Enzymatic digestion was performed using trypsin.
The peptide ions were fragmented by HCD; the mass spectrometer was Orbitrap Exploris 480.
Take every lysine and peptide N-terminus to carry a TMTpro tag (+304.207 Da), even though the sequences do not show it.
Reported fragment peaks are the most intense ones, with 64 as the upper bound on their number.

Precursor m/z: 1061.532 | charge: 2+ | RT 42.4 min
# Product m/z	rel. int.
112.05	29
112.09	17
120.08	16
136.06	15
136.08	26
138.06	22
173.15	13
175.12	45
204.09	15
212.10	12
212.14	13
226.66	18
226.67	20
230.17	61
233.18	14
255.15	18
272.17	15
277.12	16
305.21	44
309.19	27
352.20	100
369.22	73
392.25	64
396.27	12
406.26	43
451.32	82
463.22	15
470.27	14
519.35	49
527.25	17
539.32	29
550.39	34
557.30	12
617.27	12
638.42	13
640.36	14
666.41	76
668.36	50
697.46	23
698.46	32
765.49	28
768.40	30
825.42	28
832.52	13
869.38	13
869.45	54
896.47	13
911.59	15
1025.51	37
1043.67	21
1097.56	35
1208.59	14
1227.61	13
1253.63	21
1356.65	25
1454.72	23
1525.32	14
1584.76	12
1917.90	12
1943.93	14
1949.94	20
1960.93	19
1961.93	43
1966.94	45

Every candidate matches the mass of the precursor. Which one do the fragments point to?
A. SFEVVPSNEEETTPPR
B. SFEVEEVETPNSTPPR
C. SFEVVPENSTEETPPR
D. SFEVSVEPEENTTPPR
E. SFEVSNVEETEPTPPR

Choose B, SFEVEEVETPNSTPPR. The counts of b and y ions that match are 8 for A, 15 for B, 8 for C, 8 for D and 8 for E.

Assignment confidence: very strong
Marked peaks: 175.12 (y(1)), 272.17 (y(2)), 369.22 (y(3)), 470.27 (y(4)), 557.30 (y(5)), 768.40 (y(7)), 869.45 (y(8)), 1097.56 (y(10)), 1454.72 (y(13)), 392.25 (b(1)), 539.32 (b(2)), 668.36 (b(3)), 896.47 (b(5)), 1025.51 (b(6)), 1253.63 (b(8)), 255.15 (y(2)-NH3), 352.20 (y(3)-NH3), 1208.59 (y(11)-H2O), 640.36 (a(3)), 112.09 (R-NH3 immonium), 120.08 (F immonium), 305.21 (whole tag)